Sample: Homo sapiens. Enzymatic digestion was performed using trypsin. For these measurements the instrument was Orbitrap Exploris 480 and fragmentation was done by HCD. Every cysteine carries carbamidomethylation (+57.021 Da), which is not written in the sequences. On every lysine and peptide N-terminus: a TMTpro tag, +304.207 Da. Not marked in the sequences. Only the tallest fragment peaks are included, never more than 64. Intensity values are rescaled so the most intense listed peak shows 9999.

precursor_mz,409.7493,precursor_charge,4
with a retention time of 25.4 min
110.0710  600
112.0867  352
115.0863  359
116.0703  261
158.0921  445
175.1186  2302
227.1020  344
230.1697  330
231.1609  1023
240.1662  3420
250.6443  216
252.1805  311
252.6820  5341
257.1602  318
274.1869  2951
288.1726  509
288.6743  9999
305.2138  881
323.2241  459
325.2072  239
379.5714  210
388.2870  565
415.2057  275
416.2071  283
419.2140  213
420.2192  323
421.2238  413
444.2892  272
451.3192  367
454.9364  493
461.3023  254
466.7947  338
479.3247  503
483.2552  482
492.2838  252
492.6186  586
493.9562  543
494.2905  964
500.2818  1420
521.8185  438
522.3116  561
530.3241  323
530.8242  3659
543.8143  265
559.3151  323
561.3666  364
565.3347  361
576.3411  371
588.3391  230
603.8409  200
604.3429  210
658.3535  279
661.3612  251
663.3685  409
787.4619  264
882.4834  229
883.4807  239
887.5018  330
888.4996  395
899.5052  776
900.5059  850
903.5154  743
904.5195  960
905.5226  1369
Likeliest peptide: RN(+0.98)QKPEVR (confidence 99%)
Calculated monoisotopic mass: 1634.9713 Da
Precursor mass error: -2.0 ppm
Matched intensity: 52%
Backbone bonds with an ion: 6 of 7
Protein: Large ribosomal subunit protein eL24 (RPL24, P83731)
Location: 94-101
Neutral mass: 1634.968 Da
Stretches of unproven order: P5-E6
Assigned peaks:
112.0867  imm R-NH3
158.0921  y1-NH3
175.1186  y1
227.1020  PE internal
231.1609  b1^2+
250.6443  y4^2+
257.1602  y2-NH3
274.1869  y2
288.6743  b2^2+
305.2138  cleaved tag
379.5714  b4^3+
454.9364  b6^3+
466.7947  y5^2+
483.2552  y4-NH3
500.2818  y4
521.8185  y6-H2O^2+
522.3116  y6-NH3^2+
530.8242  y6^2+
559.3151  b2-NH3
561.3666  QK internal
576.3411  b2
588.3391  y7^2+
787.4619  QKPE internal